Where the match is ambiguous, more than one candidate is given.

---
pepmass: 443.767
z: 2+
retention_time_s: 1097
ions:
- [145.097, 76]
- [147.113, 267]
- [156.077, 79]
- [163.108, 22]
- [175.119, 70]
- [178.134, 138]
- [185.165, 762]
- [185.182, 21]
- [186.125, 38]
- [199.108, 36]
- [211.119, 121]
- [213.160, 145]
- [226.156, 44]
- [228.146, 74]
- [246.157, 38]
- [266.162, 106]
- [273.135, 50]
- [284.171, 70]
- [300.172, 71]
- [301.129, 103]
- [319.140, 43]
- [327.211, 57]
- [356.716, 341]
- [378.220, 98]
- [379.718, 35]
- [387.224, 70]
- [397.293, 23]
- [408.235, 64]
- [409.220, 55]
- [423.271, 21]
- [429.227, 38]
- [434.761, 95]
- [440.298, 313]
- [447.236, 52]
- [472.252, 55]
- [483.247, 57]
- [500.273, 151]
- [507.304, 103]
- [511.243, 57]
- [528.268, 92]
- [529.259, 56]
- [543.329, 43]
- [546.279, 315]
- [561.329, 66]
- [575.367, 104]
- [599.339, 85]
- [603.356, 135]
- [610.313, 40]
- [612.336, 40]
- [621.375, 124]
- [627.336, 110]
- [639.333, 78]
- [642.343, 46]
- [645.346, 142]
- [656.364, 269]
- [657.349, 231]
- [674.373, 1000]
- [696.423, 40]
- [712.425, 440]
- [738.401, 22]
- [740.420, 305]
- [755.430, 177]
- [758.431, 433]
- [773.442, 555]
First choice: LVARYHK (99%)
Calculated monoisotopic mass: 885.5185 Da; Explained intensity: 56%; Cleavages seen: 5 of 6; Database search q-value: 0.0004
Explained peaks: y1 (147.113); a2 (185.165); b2 (213.160); int. AR (228.146); y2-H2O (266.162); int. YH-CO (273.135); y2 (284.171); int. YH (301.129); int. VAR (327.211); y6++ (387.224); b4-NH3 (423.271); y3-H2O (429.227); p-H2O++ (434.761); b4 (440.298); y3 (447.236); int. ARYH (528.268); a5 (575.367); b5 (603.356); y5-NH3 (657.349); y5 (674.373); a6 (712.425); b6 (740.420); y6 (773.442)

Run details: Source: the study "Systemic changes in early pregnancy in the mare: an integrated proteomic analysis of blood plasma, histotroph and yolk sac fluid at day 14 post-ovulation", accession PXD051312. organism=Equus caballus. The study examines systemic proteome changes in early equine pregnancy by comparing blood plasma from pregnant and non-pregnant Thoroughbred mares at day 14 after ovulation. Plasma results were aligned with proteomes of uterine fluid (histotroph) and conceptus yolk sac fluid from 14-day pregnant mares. The digest was prepared with trypsin. The data were collected using HCD fragmentation.